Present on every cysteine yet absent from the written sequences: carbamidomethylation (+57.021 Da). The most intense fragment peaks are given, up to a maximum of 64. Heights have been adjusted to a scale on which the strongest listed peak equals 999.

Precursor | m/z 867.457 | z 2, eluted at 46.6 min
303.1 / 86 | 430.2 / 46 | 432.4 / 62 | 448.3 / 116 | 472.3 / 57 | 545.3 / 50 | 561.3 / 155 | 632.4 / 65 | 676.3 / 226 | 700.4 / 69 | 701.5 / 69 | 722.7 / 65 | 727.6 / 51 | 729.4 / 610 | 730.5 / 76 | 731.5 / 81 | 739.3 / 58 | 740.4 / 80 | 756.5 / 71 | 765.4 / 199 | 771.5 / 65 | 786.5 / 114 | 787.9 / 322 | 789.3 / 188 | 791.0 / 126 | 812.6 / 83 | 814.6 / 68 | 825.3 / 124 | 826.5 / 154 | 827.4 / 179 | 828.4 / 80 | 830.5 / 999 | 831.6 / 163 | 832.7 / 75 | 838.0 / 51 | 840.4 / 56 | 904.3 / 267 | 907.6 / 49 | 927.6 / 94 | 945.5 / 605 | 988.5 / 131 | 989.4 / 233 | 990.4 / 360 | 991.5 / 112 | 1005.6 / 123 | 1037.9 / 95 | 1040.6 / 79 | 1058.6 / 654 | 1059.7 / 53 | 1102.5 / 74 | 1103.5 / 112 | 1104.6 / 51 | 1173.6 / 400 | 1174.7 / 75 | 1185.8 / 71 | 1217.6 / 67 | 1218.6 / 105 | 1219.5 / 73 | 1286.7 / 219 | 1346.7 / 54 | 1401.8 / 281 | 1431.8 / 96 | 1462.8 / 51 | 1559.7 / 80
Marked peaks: y7 (830.5), y9 (1058.6), y6 (729.4), y8 (945.5), y10 (1173.6), y12 (1401.8), b8 (904.3), b6 (676.3), y11 (1286.7), y13^2 (765.4), b7 (789.3), y7 M+1 (831.6), b5 (561.3), b9-NH3 (988.5), b9 (1005.6), b4 (448.3), b13 (1431.8), y8-H2O (927.6), y2 (303.1), b14 (1559.7), y9-H2O (1040.6), y6 M+1 (730.5), y10 M+1 (1174.7), b10 (1102.5), y13-H2O^2 (756.5), y12^2 (701.5), y5 (632.4), b7-H2O (771.5), y3 (432.4), y9 M+1 (1059.7), y4 (545.3), b4-H2O (430.2)
Likeliest peptide: GFKDLDLDTPSIEKR - 99%
PTMs: none | Elemental formula: C76H124N20O26 | Calculated monoisotopic mass: 1732.8996 Da | Measured neutral mass: 1732.899 Da

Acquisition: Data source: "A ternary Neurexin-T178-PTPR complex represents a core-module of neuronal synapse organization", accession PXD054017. Species listed for the study: Mus musculus and Rattus norvegicus. Proteolysis was carried out with trypsin. Low-resolution MS/MS; allow 0.5 m/z on fragment masses.